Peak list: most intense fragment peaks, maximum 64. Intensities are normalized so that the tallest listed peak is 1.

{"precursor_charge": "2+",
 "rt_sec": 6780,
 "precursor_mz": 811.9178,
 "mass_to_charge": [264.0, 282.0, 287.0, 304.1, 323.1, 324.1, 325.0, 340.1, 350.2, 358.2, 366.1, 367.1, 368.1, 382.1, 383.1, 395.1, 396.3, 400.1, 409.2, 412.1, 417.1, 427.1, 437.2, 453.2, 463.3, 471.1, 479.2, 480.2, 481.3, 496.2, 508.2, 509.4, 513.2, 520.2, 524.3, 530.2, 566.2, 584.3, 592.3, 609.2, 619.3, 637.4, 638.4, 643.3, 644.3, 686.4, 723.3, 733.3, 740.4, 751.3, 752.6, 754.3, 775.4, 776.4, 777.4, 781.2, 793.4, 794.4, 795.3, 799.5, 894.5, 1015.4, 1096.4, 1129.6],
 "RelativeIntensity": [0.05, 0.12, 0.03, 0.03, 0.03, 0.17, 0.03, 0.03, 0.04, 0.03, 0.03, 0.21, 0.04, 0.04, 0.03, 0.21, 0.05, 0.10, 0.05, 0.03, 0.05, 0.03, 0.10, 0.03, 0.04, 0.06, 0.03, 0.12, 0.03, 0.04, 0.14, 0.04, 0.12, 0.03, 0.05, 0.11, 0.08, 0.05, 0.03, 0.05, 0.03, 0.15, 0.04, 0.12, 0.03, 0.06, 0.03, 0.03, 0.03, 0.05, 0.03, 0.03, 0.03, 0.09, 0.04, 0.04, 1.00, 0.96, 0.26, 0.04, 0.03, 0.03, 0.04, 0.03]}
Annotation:
| m/z | ion |
|---|---|
| 686.4 | y6 |
| 799.5 | y7 +L |
| 400.1 | y7^2 |
| 1015.4 | y9 +SE |
| 508.2 | y9^2 |
| 1129.6 | y10 +N |
Suggested sequence: YSGWNSELGQQILK
Match confidence: 50%
Alternatives: DNNHEQIELLNKR - 10%
More than one sequence is compatible with the scan.

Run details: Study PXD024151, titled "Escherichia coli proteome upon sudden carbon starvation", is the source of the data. Organism(s): Escherichia coli. The study compares the proteome of Escherichia coli in exponential growth in LB with cells that were suddenly shifted to carbon-free M9 salts for 4 hours. Each condition has two biological replicates, analysed label-free. Sample details: material: cells. The proteins had been digested by trypsin. Acquisition: CID on LTQ Orbitrap Elite. Expect fragment mass errors of up to 0.5 m/z.